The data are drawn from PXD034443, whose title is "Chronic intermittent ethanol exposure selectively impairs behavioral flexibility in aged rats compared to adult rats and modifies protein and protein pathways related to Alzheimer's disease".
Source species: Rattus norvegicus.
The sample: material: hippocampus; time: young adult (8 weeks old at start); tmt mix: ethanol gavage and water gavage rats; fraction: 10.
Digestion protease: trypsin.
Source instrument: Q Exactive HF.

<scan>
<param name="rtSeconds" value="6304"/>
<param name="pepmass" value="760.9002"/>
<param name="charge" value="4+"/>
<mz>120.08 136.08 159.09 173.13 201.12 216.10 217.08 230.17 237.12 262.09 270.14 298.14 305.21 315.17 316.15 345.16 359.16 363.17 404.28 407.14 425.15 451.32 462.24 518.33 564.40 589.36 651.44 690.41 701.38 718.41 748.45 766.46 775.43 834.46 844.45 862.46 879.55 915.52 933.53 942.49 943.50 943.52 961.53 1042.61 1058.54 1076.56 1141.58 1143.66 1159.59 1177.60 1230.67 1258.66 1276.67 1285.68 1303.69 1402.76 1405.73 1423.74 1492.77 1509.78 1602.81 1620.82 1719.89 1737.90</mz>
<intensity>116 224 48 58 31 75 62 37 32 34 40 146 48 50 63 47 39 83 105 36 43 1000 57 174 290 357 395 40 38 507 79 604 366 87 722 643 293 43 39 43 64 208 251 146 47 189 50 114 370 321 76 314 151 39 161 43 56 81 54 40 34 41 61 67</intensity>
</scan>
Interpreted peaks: y1 = 451.32, y2 = 564.40, y3 = 651.44, y4 = 766.46, y5 = 879.55, y6 = 1042.61, y7 = 1143.66, y8 = 1303.69, y9 = 1402.76, b1 = 404.28, b2 = 518.33, b3 = 589.36, b4 = 718.41, b5 = 775.43, b6 = 862.46, b7 = 961.53, b8 = 1076.56, b9 = 1177.60, b10 = 1276.67, b11 = 1423.74, b14 = 1737.90, y4-H2O = 748.45, y8-H2O = 1285.68, b4-NH3 = 701.38, b6-H2O = 844.45, b7-H2O = 943.52, b8-H2O = 1058.54, b9-H2O = 1159.59, b10-H2O = 1258.66, b11-H2O = 1405.73, b12-H2O = 1492.77, b13-H2O = 1620.82, b14-H2O = 1719.89, a4 = 690.41, a6 = 834.46, a7 = 933.53, internal TV-CO = 173.13, internal TV = 201.12, internal SQ = 216.10, internal DT = 217.08, internal C[Carbamidomethyl]T = 262.09, internal VDT-H2O = 298.14, internal SQV = 315.17, internal VDT = 316.15, internal FSQ-H2O = 345.16, internal GSVD = 359.16, internal FSQ = 363.17, internal C[Carbamidomethyl]TY-H2O = 407.14, internal C[Carbamidomethyl]TY = 425.15, internal VFSQ = 462.24, F immonium = 120.08, Y immonium = 136.08, tag ion = 305.21
Sequence: [TMTpro]-VNAEGSVDTVFSQVC[Carbamidomethyl]TYLDSLK[TMTpro]
Chance of being right: 99%
Next best: -
Monoisotopic mass: 3039.5720 Da | Matched intensity: 95% | Bond coverage: 20 of 21 | Observed mass: 3039.572 Da | Residues the ladder does not order: S12-Q13